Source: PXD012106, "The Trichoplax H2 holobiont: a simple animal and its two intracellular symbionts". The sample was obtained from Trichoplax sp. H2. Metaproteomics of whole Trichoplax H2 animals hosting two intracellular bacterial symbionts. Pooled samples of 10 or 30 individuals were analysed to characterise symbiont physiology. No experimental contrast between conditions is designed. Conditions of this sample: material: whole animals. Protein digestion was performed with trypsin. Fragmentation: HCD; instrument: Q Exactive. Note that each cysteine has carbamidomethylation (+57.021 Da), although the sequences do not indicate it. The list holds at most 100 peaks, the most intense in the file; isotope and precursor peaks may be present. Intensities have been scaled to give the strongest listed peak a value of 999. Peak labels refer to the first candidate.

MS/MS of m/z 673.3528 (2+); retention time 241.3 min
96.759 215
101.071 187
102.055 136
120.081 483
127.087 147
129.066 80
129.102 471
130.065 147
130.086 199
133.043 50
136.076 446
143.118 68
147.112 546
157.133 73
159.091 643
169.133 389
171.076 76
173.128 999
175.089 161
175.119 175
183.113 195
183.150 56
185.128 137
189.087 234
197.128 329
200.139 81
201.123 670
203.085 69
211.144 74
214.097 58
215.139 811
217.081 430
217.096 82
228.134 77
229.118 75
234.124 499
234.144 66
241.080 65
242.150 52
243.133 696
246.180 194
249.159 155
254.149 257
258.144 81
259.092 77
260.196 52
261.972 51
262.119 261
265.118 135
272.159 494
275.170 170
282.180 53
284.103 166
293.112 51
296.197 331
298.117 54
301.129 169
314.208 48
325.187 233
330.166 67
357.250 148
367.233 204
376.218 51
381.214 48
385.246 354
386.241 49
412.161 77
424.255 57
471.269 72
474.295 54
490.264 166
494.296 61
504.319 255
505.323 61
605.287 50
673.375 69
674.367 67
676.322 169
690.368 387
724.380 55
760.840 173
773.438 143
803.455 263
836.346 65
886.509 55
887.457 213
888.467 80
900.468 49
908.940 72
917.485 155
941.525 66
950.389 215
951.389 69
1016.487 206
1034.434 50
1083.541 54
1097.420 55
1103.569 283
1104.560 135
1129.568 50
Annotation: 147.112 y1, 246.180 y2, 474.295 y4, 690.368 y6, 803.455 y7, 917.485 y8, 1103.569 y9, 243.133 b2, 129.102 y1-H2O, 130.086 y1-NH3, 900.468 y8-NH3, 215.139 a2, 330.166 int. LSE, 102.055 E immonium, 159.091 W immonium
Top candidate: IEWNLSEDIVK (confidence 0.99)
Calculated monoisotopic mass: 1344.6925 Da | Precursor error: -1.1 ppm | Neutral mass: 1344.691 Da | Residues the ladder does not order: I1-E2, S6-E7, D8-I9